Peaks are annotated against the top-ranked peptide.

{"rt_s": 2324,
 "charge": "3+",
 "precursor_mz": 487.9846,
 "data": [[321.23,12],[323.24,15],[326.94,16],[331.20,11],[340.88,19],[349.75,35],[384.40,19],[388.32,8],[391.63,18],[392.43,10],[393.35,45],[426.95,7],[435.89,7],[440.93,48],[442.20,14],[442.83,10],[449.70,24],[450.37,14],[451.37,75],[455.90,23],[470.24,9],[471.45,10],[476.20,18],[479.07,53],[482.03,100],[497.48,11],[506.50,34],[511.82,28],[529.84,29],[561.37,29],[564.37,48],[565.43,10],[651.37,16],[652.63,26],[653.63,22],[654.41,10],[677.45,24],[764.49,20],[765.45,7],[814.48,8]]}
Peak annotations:
349.75	b3^2
384.40	b4-18^2
393.35	b4^2
440.93	b5-18^2
449.70	b5^2
451.37	y1 or y5^2
482.03	precursor-18^3
497.48	b6-18^2
506.50	b6^2
561.37	b2
564.37	y2
565.43	y2+i
677.45	y3
764.49	y4
765.45	y4+i
Suggested sequence: K(+304.21)QHSLLK(+304.21)
Chance of being right: 60%
Could also be: (+304.21)-KQHSLLK(+304.21) (20%)
These differ only in where the modification sits.

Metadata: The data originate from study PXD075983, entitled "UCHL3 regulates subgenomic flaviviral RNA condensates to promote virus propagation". Sample from Homo sapiens. The sample: strain: HEK293; material: streptavidin pulldown of cell lysate; extract: biotinylated proteins (BASU proximity labelling, streptavidin enrichment); mixed conditions: ZIKV sfRNA-BoxB or control RNA motif, Zika virus or mock infection. Proteins were cut into peptides with trypsin. MS2 spectra: CID, acquired on Q Exactive HF. Fragment tolerance: 0.5 m/z.